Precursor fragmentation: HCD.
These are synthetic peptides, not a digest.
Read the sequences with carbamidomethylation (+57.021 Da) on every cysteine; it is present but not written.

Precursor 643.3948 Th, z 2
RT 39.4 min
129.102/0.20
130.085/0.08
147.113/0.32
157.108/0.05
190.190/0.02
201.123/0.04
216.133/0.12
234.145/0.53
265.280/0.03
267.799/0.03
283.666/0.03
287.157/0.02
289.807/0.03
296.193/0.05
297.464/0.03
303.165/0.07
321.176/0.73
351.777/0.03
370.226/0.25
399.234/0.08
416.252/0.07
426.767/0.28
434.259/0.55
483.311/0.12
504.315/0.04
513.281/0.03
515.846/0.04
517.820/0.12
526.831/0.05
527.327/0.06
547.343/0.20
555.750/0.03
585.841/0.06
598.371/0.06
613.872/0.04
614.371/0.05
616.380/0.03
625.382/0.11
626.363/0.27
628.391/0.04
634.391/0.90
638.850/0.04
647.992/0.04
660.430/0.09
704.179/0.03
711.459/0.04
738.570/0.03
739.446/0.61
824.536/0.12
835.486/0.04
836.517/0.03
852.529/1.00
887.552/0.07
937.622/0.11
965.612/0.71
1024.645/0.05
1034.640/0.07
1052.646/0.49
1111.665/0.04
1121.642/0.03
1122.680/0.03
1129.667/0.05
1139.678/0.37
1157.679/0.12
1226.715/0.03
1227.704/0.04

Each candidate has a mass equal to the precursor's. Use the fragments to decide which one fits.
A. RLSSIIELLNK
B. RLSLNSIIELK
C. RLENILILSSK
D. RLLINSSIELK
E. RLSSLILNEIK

RLENILILSSK (C).

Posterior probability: 0.99
Fragment matches: 129.102 y1-H2O | 130.085 y1-NH3 | 147.113 y1 | 201.123 int(LS) | 216.133 y2-H2O | 234.145 y2 | 303.165 y3-H2O | 321.176 y3 | 370.226 b6(2+) | 399.234 b3 | 416.252 y4-H2O | 426.767 b7(2+) | 434.259 y4 | 483.311 b8(2+) | 513.281 b4 | 517.820 b9-H2O(2+) | 526.831 b9(2+) | 527.327 b9(2+) M+1 | 547.343 y5 | 626.363 b5 | 634.391 parent-H2O(2+) | 660.430 y6 | 739.446 b6 | 824.536 a7 | 852.529 b7 | 887.552 y8 | 937.622 a8 | 965.612 b8 | 1024.645 a9 | 1034.640 b9-H2O | 1052.646 b9 | 1111.665 y10-H2O | 1139.678 b10